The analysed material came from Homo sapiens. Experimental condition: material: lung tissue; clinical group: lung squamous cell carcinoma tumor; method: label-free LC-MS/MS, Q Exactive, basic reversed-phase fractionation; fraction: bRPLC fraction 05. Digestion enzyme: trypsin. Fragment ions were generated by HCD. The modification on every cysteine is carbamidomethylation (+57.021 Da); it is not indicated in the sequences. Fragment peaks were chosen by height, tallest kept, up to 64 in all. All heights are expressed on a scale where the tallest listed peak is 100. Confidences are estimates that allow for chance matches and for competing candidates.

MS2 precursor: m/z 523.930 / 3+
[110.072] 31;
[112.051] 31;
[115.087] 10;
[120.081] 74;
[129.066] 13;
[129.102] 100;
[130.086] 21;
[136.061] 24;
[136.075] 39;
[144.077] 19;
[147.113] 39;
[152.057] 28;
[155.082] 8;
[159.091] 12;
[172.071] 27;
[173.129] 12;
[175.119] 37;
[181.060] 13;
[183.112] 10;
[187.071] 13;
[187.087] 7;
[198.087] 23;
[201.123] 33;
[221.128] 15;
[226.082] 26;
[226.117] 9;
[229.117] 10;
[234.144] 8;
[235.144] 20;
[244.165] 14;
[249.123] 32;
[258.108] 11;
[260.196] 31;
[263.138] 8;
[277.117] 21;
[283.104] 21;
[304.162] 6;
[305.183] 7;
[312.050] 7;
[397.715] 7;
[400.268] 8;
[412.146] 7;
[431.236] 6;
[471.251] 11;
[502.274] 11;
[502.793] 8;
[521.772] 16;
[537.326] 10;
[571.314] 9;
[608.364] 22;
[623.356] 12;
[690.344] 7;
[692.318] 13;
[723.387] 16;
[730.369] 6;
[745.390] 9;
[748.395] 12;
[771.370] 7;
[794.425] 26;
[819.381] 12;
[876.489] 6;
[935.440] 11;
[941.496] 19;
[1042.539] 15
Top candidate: [Carbamyl]-QAGEVTFADAHRPK
Certainty: high, 99%
PTMs: carbamylation on the N-terminus
Formula: C67H104N22O22
Bond coverage: 11 of 13
Source protein: Serine/arginine-rich splicing factor 5 (SRSF5, Q13243)
Protein positions: 130-143
Organism: Homo sapiens
Measured neutral mass: 1568.768 Da
Ion assignments:
ion	m/z
H immonium	110.072
F immonium	120.081
y(1)-H2O	129.102
y(1)-NH3	130.086
a(1)	144.077
y(1)	147.113
b(1)	172.071
b(2)-NH3	226.082
y(2)	244.165
int(AGE)	258.108
b(3)-NH3	283.104
y(7)^2+	397.715
y(3)	400.268
b(4)-NH3	412.146
y(8)^2+	471.251
y(9)^2+	521.772
y(4)	537.326
y(10)^2+	571.314
y(5)	608.364
y(6)	723.387
y(7)	794.425
y(8)	941.496
y(9)	1042.539